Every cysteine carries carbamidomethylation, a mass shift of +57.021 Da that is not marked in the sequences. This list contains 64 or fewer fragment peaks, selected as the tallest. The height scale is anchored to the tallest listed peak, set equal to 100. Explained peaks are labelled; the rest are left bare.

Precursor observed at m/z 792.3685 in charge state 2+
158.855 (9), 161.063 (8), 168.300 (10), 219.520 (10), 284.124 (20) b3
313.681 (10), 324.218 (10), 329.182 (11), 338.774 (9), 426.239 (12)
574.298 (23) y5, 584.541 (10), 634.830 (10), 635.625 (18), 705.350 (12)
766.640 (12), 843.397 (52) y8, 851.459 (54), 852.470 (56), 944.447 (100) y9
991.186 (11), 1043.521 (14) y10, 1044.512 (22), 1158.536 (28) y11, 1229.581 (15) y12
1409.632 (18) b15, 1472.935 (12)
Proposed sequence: GPEAAN(+0.98)VTGPDGENVR
Confidence: secure
Mods: deamidation on N6 | Precursor error: +0.1 ppm | Matched intensity: 47% | Bonds covered: 8 of 15 | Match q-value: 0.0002 | Organism: Caenorhabditis elegans | Observed mass: 1582.722 Da

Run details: This one is from Caenorhabditis elegans. Sample details: material: whole worm lysate, RNA bait pulldown; time: gravid adult; medium: NGM plates with E. coli HB101. Digestion: trypsin. The mass spectrometer used for acquisition was Q Exactive. Where isotope peaks gave a fragment's charge, it was converted to its singly charged m/z.